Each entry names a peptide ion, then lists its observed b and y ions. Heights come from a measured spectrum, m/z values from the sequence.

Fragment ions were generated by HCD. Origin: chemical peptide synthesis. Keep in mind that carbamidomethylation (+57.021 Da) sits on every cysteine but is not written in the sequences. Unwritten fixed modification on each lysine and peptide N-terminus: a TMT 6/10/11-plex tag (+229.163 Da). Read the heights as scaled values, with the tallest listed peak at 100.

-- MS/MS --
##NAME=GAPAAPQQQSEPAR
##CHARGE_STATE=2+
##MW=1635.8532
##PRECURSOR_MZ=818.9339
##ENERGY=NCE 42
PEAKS
175.119, Intensität 47 = y_1
246.156, Intensität 3 = y_2
287.192, Intensität 95 = b_1
343.209, Intensität 95 = y_3
358.229, Intensität 100 = b_2
455.282, Intensität 10 = b_3
472.251, Intensität 7 = y_4
520.760, Intensität 3 = y_9 2+
526.319, Intensität 52 = b_4
559.283, Intensität 8 = y_5
597.356, Intensität 61 = b_5
687.342, Intensität 6 = y_6
694.409, Intensität 1 = b_6
815.401, Intensität 5 = y_7
822.467, Intensität 7 = b_7
943.459, Intensität 2 = y_8
950.526, Intensität 3 = b_8
1040.512, Intensität 23 = y_9
1078.584, Intensität 2 = b_9
1111.549, Intensität 7 = y_10
1165.616, Intensität 1 = b_10
1182.586, Intensität 4 = y_11
1279.639, Intensität 22 = y_12
1294.659, Intensität 2 = b_11
1350.676, Intensität 3 = y_13

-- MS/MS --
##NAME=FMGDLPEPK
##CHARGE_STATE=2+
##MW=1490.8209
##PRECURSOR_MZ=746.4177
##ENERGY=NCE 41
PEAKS
376.276, Intensität 11 = y_1
377.239, Intensität 30 = b_1
473.328, Intensität 97 = y_2
508.279, Intensität 11 = b_2
565.301, Intensität 7 = b_3
602.371, Intensität 4 = y_3
680.328, Intensität 100 = b_4
699.424, Intensität 25 = y_4
793.412, Intensität 17 = b_5
812.508, Intensität 9 = y_5
890.464, Intensität 3 = b_6
984.556, Intensität 2 = y_7
1019.507, Intensität 7 = b_7
1115.597, Intensität 2 = y_8

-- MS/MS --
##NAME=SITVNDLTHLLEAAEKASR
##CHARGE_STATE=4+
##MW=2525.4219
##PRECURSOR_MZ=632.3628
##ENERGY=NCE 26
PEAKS
175.119, Intensität 7 = y_1
262.151, Intensität 1 = y_2
317.202, Intensität 3 = b_1
345.727, Intensität 7 = y_4 2+
410.248, Intensität 2 = y_5 2+
430.286, Intensität 5 = b_2
445.766, Intensität 3 = y_6 2+
481.285, Intensität 21 = y_7 2+
485.282, Intensität 49 = y_11 3+
518.965, Intensität 21 = y_12 3+
531.334, Intensität 18 = b_3
545.806, Intensität 27 = y_8 2+
556.660, Intensität 18 = y_13 3+
595.002, Intensität 4 = y_14 3+
602.348, Intensität 100 = y_9 2+
605.835, Intensität 32 = b_9 2+
630.402, Intensität 19 = b_4
658.890, Intensität 87 = y_10 2+
662.377, Intensität 29 = b_10 2+
666.039, Intensität 1 = y_16 3+
699.722, Intensität 1 = y_17 3+
718.919, Intensität 8 = b_11 2+
727.420, Intensität 65 = y_11 2+
732.088, Intensität 4 = b_16 3+
737.416, Intensität 1 = y_18 3+
744.445, Intensität 6 = b_5
777.944, Intensität 55 = y_12 2+
783.440, Intensität 8 = b_12 2+
784.777, Intensität 4 = b_18 3+
818.959, Intensität 4 = b_13 2+
834.486, Intensität 7 = y_13 2+
854.478, Intensität 2 = b_14 2+
859.472, Intensität 55 = b_6
891.999, Intensität 7 = y_14 2+
918.999, Intensität 2 = b_15 2+
949.021, Intensität 8 = y_15 2+
961.563, Intensität 2 = y_7
972.556, Intensität 14 = b_7
998.555, Intensität 1 = y_16 2+
1049.079, Intensität 1 = y_17 2+
1073.604, Intensität 28 = b_8
1090.605, Intensität 2 = y_8
1203.689, Intensität 2 = y_9

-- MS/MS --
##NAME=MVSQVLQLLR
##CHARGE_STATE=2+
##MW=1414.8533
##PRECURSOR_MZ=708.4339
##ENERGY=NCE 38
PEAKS
175.119, Intensität 100 = y_1
288.203, Intensität 11 = y_2
361.211, Intensität 80 = b_1
401.287, Intensität 8 = y_3
460.279, Intensität 30 = b_2
529.346, Intensität 5 = y_4
547.311, Intensität 10 = b_3
642.430, Intensität 7 = y_5
675.370, Intensität 34 = b_4
741.498, Intensität 5 = y_6
774.438, Intensität 38 = b_5
869.557, Intensität 5 = y_7
887.522, Intensität 19 = b_6
956.589, Intensität 21 = y_8
1015.581, Intensität 15 = b_7
1055.657, Intensität 21 = y_9
1128.665, Intensität 6 = b_8
1241.749, Intensität 3 = b_9

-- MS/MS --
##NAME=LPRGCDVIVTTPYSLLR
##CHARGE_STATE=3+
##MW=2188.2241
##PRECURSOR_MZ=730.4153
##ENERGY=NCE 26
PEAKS
175.119, Intensität 16 = y_1
288.203, Intensität 1 = y_2
298.708, Intensität 6 = b_3 2+
327.218, Intensität 1 = b_4 2+
343.254, Intensität 10 = b_1
374.721, Intensität 7 = y_6 2+
401.287, Intensität 1 = y_3
407.234, Intensität 2 = b_5 2+
425.245, Intensität 2 = y_7 2+
464.747, Intensität 100 = b_6 2+
488.319, Intensität 3 = y_4
514.281, Intensität 17 = b_7 2+
570.823, Intensität 31 = b_8 2+
620.358, Intensität 24 = b_9 2+
651.382, Intensität 3 = y_5
670.882, Intensität 13 = b_10 2+
721.405, Intensität 17 = b_11 2+
748.435, Intensität 36 = y_6
849.483, Intensität 13 = y_7
851.463, Intensität 6 = b_13 2+
894.979, Intensität 7 = b_14 2+
923.996, Intensität 9 = y_16 2+
928.487, Intensität 6 = b_6
950.531, Intensität 30 = y_8
951.521, Intensität 17 = b_15 2+
1008.063, Intensität 3 = b_16 2+
1027.556, Intensität 5 = b_7
1049.599, Intensität 22 = y_9
1140.640, Intensität 6 = b_8
1162.683, Intensität 9 = y_10
1239.708, Intensität 2 = b_9
1261.751, Intensität 26 = y_11
1441.803, Intensität 2 = b_11
1593.830, Intensität 2 = y_14

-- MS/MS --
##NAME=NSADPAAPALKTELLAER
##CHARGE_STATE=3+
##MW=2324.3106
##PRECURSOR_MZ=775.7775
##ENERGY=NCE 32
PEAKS
175.119, Intensität 21 = y_1
344.213, Intensität 5 = b_1
431.245, Intensität 5 = b_2
502.282, Intensität 5 = b_3
601.367, Intensität 5 = y_5
617.309, Intensität 100 = b_4
735.448, Intensität 32 = y_11 2+
747.938, Intensität 5 = b_11 2+
770.967, Intensität 5 = y_12 2+
785.399, Intensität 5 = b_6
855.012, Intensität 84 = y_14 2+
856.436, Intensität 11 = b_7
862.983, Intensität 5 = b_13 2+
1076.107, Intensität 5 = b_17 2+